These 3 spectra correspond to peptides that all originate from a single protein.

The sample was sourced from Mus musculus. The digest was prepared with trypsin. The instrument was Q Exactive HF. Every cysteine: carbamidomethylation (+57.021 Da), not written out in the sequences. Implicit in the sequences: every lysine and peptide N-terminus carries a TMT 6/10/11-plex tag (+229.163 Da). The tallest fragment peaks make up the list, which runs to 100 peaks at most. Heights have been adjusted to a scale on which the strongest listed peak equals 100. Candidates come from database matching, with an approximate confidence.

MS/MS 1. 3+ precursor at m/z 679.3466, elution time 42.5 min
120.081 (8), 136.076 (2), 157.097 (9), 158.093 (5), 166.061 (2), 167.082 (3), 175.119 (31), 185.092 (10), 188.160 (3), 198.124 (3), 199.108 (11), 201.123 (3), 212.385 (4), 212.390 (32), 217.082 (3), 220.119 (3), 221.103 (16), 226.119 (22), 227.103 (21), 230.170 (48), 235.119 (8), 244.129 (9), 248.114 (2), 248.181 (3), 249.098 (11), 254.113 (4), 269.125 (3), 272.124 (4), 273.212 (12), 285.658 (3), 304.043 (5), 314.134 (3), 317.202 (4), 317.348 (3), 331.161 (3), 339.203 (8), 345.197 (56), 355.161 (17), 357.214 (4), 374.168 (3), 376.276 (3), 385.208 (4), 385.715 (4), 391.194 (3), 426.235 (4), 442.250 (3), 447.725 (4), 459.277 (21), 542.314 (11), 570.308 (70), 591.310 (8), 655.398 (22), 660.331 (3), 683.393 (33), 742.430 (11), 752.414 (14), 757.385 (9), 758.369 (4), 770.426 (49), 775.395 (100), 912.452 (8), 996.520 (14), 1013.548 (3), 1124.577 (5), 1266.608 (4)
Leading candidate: DPQLSPEQHPSSLSER
Confidence: 99%
Runners-up: -
Fragment ions: 775.395: y7; 570.308: b3; 345.197: b1; 770.426: b5; 230.170: cleaved tag; 683.393: b4; 175.119: y1; 226.119: internal-PQ; 655.398: a4; 227.103: internal-PE; 355.161: internal-PEQ; 752.414: b5-H2O; 996.520: b7; 742.430: a5; 542.314: a3; 199.108: internal-PE-CO; 185.092: internal-SP; 757.385: y7-H2O; 157.097: internal-SP-CO; 244.129: y4-NH3++; 339.203: internal-PQL; 591.310: y5; 235.119: internal-HP; 912.452: y8; 1124.577: b8; 158.093: y1-NH3; 254.113: internal-PSS-H2O; 1266.608: y11; 385.208: internal-PSSL; 758.369: y7-NH3; 447.725: y8-H2O++; 317.202: a1; 426.235: internal-PQLS; 272.124: internal-PSS; 442.250: b2; 374.168: y3-NH3; 331.161: y6-NH3++; 167.082: internal-SP-H2O; 660.331: y6-H2O; 201.123: internal-LS; 217.082: internal-SE; 314.134: internal-SPE; 391.194: y3; 198.124: internal-PQ-CO

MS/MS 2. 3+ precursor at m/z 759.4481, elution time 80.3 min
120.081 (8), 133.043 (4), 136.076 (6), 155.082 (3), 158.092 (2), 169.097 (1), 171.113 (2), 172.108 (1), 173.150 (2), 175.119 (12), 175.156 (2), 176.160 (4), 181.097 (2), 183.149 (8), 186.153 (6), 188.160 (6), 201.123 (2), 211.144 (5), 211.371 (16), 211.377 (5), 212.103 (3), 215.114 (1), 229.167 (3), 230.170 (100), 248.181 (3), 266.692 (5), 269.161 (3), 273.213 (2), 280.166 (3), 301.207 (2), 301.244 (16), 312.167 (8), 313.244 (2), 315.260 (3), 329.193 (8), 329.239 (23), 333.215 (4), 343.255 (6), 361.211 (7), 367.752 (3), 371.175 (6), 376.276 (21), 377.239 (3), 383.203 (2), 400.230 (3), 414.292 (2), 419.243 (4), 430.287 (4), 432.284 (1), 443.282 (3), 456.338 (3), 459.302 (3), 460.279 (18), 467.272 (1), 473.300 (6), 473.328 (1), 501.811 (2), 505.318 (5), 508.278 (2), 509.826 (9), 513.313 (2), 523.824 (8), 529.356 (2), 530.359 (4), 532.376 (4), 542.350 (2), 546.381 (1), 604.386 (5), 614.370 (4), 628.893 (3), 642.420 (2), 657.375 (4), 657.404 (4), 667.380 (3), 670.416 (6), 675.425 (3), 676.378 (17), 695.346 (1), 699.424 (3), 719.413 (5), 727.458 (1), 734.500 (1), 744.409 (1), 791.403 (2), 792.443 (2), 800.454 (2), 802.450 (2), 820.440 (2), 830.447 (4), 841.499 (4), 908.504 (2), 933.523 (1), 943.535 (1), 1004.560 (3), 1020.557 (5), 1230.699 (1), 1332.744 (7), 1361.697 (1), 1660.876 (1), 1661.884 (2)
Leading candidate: FKPNTPIGMLDVEK
Confidence: 99%
Runners-up: -
Fragment ions: 230.170: cleaved tag; 376.276: y1; 523.824: b5++; 120.081: imm F; 473.300: b4++; 604.386: y3; 719.413: y4; 1020.557: y7; 505.318: y2; 657.404: b8++; 657.375: y10-H2O++; 628.893: b7++; 367.752: b2++; 377.239: b1; 734.500: b2; 1230.699: y9
Likely co-fragmented peptide: AAAVSDIQDLMR/2 at m/z 759.91, with 175.119: y1; 419.243: y3; 443.282: b3; 542.350: b4; 744.409: b6

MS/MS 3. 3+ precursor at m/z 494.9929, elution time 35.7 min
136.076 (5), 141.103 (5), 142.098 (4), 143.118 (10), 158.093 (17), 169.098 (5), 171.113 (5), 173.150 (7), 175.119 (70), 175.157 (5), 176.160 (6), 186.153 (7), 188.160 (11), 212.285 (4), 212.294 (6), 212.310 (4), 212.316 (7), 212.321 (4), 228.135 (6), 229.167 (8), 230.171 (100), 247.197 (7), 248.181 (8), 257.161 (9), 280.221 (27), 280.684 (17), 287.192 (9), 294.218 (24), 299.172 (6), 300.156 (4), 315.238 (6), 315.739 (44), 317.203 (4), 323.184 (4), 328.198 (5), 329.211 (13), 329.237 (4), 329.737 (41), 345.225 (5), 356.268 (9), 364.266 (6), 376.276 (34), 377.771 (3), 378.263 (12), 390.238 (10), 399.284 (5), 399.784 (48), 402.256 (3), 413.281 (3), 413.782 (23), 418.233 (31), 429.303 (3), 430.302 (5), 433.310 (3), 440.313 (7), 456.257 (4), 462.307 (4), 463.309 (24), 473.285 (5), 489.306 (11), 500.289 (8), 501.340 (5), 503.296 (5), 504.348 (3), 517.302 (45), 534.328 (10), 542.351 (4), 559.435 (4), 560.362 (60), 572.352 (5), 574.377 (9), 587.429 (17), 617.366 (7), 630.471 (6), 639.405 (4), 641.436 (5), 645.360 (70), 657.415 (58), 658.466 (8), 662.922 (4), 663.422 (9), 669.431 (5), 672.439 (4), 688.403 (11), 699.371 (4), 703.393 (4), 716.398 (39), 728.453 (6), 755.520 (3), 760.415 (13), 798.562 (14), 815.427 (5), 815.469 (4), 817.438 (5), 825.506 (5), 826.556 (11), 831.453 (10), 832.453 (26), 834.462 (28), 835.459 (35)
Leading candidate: KAPAPPSK
Confidence: 99%
Runners-up: -
Fragment ions: 230.171: cleaved tag; 560.362: y3; 657.415: y4; 329.737: b2++; 376.276: y1; 463.309: y2; 294.218: b1++; 413.782: b4++; 587.429: b1; 280.684: y3++; 798.562: a4; 329.211: y4++; 378.263: b3++; 826.556: b4; 658.466: b2; 728.453: y5; 630.471: a2; 825.506: y6; 641.436: b2-NH3; 559.435: a1; 542.351: y3-H2O; 462.307: b5++; 639.405: y4-H2O; 755.520: b3
Likely co-fragmented peptide: GMVQAVR/2 at m/z 495.29, with 175.119: y1; 345.225: y3; 418.233: b2; 473.285: y4; 517.302: b3; 572.352: y5; 645.360: b4; 703.393: y6; 716.398: b5; 815.469: b6

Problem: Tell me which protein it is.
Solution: Cordon-bleu protein-like 1 (Cobll1, Q3UMF0).

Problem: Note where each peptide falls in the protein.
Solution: FKPNTPIGMLDVEK (156-169), KAPAPPSK (403-410), DPQLSPEQHPSSLSER (989-1004).

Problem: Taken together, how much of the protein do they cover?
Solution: 38 of 1273 residues (3%).